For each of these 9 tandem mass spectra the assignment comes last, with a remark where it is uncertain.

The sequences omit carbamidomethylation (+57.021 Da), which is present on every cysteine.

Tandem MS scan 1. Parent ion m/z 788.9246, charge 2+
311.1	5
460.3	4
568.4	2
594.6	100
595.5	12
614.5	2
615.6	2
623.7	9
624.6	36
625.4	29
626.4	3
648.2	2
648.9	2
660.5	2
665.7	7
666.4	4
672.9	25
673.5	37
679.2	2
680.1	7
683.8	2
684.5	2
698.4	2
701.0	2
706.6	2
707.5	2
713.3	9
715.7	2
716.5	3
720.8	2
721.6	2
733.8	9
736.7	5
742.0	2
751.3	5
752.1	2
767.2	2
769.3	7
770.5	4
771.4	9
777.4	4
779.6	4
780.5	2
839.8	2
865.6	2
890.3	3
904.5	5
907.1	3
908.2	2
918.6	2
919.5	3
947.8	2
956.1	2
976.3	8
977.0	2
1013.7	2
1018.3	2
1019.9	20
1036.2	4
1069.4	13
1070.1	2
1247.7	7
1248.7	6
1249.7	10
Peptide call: unassigned
Measured neutral mass: 1575.835 Da

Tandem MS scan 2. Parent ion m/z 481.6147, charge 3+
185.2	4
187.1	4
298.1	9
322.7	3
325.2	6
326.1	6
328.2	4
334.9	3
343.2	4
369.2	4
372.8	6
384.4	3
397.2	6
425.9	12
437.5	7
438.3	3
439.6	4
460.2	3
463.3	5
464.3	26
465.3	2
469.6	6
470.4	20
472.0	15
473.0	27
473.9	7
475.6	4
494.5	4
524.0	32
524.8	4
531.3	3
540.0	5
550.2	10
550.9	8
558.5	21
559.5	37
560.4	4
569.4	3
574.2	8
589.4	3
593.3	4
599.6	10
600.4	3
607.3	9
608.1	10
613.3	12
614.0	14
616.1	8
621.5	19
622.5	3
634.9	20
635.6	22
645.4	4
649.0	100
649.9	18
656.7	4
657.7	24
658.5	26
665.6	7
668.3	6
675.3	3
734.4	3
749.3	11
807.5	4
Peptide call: LVDRPIRPMFAK 98%
PTMs: none
Elemental formula: C66H111N19O15S
Monoisotopic mass: 1441.8228 Da
Precursor mass error: -0.3 ppm
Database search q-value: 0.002
Measured neutral mass: 1441.822 Da
Labelled peaks:
m/z 593.3: y5
m/z 749.3: y6
m/z 558.5: y9++
m/z 328.2: b3
m/z 425.9: b7++
m/z 540.0: b9++
m/z 613.3: b10++
m/z 649.0: b11++
m/z 185.2: a2

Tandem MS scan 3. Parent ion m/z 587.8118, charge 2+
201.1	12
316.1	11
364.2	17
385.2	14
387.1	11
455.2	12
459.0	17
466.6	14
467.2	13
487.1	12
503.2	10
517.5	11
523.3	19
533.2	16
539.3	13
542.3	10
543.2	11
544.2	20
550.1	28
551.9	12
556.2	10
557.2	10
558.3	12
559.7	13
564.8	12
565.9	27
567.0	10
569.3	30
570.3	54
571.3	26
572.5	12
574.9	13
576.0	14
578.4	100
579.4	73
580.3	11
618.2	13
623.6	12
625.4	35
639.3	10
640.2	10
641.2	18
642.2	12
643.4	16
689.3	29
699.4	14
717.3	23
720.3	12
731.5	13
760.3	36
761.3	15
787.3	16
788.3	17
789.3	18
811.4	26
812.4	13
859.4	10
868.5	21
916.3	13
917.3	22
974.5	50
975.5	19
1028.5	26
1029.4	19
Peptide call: RQAVGIWGCK 60%; alternatively something else 40%
Measured neutral mass: 1173.609 Da
Labelled peaks:
m/z 364.2: y3
m/z 550.1: y4
m/z 720.3: y6
m/z 455.2: b4
m/z 625.4: b6
m/z 811.4: b7
m/z 868.5: b8
m/z 1028.5: b9
m/z 533.2: y4-NH3
m/z 578.4: precursor-H2O++
m/z 812.4: b7 iso1
m/z 1029.4: b9 iso1

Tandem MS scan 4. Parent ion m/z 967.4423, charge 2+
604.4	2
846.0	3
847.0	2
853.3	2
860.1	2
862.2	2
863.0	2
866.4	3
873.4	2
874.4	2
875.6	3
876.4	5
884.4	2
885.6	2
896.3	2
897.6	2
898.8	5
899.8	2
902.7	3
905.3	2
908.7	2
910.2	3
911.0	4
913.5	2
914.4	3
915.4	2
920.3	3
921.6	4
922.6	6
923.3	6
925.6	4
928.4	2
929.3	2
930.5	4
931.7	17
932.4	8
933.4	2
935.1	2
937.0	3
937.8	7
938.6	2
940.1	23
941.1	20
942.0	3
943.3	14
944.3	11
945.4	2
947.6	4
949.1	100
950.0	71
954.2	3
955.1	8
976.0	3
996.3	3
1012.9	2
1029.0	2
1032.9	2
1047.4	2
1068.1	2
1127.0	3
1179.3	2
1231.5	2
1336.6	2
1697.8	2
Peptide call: unknown
Measured neutral mass: 1932.870 Da

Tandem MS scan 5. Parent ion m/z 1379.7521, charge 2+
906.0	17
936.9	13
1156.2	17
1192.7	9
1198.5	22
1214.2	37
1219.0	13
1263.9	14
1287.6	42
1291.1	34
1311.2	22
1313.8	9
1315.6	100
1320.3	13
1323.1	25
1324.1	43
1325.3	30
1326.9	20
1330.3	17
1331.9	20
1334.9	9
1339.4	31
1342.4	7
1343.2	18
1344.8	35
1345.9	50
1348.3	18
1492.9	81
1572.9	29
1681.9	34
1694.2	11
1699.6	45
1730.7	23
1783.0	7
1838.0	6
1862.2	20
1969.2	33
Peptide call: not identified
Measured neutral mass: 2757.490 Da

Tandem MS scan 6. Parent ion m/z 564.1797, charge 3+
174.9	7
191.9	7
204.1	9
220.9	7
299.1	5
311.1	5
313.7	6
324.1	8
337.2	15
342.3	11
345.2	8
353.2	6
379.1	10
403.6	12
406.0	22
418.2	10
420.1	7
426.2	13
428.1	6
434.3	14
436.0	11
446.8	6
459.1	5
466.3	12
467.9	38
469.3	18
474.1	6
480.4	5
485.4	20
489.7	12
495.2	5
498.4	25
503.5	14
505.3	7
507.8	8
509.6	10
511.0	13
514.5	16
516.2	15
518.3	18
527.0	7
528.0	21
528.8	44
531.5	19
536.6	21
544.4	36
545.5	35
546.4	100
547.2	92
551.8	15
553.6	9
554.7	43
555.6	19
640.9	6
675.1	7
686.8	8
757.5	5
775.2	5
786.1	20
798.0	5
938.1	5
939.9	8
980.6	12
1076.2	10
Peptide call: none found
Measured neutral mass: 1689.517 Da

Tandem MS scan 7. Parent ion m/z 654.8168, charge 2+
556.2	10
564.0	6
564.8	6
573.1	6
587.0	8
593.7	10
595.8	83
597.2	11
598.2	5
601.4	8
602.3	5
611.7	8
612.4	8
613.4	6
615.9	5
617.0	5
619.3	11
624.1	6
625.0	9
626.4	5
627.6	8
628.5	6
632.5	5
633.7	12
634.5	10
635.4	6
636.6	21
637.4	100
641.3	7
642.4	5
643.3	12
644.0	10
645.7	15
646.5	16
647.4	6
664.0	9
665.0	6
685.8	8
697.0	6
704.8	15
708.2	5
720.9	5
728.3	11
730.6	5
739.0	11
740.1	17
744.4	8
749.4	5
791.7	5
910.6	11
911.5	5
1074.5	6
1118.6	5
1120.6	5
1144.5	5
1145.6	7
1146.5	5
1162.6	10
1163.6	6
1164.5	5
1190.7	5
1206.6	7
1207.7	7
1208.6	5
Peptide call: unidentified
Measured neutral mass: 1307.619 Da

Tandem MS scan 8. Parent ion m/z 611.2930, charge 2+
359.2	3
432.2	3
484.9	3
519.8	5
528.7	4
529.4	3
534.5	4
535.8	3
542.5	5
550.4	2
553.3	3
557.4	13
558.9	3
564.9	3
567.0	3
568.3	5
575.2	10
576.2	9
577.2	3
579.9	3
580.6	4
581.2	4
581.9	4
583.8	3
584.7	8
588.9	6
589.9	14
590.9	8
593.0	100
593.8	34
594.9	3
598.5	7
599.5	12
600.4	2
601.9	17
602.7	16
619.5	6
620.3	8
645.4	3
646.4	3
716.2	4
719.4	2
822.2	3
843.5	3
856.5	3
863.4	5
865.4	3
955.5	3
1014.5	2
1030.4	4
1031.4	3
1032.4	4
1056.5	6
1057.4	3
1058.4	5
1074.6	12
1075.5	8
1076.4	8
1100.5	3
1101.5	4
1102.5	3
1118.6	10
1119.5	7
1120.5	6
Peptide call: none found
Measured neutral mass: 1220.571 Da

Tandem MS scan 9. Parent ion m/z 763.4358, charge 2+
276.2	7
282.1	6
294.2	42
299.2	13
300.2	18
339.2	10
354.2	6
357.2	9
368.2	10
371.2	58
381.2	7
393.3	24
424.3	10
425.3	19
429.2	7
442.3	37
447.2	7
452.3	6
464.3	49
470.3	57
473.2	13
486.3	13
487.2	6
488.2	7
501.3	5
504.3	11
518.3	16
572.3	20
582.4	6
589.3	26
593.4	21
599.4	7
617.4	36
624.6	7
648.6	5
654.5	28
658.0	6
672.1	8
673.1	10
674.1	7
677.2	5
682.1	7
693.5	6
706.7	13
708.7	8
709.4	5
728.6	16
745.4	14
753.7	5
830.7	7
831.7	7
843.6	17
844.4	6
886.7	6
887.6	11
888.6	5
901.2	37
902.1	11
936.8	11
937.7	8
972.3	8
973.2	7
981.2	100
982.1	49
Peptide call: not identified
Measured neutral mass: 1524.857 Da

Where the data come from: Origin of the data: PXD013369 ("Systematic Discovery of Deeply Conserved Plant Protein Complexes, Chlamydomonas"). This sample is of Chlamydomonas reinhardtii origin. Protease used: trypsin. Fragments were measured at unit resolution, so match them within 0.5 m/z.